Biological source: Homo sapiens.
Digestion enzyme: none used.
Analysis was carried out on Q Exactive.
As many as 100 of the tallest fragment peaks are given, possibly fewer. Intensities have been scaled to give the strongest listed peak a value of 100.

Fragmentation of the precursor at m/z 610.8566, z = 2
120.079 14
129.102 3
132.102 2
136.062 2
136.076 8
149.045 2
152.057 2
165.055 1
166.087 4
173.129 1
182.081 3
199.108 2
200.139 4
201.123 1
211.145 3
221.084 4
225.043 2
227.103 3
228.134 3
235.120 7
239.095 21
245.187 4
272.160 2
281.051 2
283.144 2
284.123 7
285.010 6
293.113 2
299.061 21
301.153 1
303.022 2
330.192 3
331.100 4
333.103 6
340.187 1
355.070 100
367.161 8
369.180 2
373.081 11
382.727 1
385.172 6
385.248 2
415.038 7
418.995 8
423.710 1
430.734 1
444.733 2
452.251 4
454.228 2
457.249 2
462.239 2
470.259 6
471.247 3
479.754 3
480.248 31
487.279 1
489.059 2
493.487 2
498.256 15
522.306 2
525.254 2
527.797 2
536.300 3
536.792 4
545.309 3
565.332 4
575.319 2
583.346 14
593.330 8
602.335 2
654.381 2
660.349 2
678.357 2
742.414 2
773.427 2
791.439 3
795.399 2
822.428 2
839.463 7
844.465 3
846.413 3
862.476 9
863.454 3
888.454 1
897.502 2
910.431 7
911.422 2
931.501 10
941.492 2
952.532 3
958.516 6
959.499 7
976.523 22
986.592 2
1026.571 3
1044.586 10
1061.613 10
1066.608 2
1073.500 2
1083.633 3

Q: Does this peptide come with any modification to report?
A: No modifications to list.

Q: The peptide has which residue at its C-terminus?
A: Leucine or isoleucine (L/I).

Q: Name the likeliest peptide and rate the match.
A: HPLKSDIANIL, probability 0.99

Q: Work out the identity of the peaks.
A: 132.10 -> y1; 235.12 -> b2; 245.19 -> y2; 330.19 -> b3-H2O; 479.75 -> b9-H2O²⁺; 480.25 -> b9-NH3²⁺; 536.30 -> b10-H2O²⁺; 536.79 -> b10-NH3²⁺; 545.31 -> b10²⁺; 602.34 -> precursor-NH3²⁺; 654.38 -> internal-PLKSDI; 660.35 -> b6-H2O; 678.36 -> b6; 773.43 -> b7-H2O; 791.44 -> b7; 844.47 -> b8-H2O; 862.48 -> b8; 958.52 -> b9-H2O; 959.50 -> b9-NH3; 976.52 -> b9; 986.59 -> y9; 1066.61 -> y10-NH3; 1083.63 -> y10

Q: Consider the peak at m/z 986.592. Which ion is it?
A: The peak at m/z 986.592 is assigned to y9, which represents the last 9 residues (LKSDIANIL), charge 1+.